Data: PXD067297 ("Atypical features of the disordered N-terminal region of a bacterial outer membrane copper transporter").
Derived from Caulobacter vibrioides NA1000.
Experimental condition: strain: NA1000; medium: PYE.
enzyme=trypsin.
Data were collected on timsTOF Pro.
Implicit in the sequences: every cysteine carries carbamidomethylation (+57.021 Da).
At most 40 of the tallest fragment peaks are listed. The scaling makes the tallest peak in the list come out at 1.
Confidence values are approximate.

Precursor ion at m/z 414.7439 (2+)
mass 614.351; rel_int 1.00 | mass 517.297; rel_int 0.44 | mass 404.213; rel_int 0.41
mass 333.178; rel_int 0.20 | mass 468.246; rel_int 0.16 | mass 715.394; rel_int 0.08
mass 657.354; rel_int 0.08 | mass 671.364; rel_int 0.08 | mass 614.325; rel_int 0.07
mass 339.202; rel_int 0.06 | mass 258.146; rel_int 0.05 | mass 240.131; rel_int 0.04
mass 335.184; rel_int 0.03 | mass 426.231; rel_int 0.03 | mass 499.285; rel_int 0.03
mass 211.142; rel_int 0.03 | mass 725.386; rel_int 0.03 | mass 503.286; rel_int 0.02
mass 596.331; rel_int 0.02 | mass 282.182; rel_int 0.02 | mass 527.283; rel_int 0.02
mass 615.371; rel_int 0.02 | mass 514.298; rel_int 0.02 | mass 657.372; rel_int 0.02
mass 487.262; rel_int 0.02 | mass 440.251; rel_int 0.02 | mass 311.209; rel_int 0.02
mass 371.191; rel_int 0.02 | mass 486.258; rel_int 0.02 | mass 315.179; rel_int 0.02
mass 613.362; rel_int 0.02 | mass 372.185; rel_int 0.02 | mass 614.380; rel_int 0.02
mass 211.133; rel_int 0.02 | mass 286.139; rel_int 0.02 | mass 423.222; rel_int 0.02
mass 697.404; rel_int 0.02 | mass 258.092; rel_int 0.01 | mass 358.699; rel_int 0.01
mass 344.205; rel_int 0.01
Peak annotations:
333.178: y3 +GEK
404.213: y4 +A
517.297: y5 +L
614.351: y6 +P
715.394: y7 +T
258.146: y2-H2O
499.285: y5-H2O
211.142: int. PL
282.182: int. PLA
339.202: int. PLAG
371.191: int. LAGE
468.246: int. PLAGE
Plausible peptides:
#1 LTPLAGEK	99%
Elemental formula: C37H65N9O12
Share of listed intensity explained: 77%
Cleavages seen: 5 of 7
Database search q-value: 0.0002
Source protein: Conserved hypothetical membrane protein (CCNA_01724, A0A0H3C8N5)
Position in protein: 152-159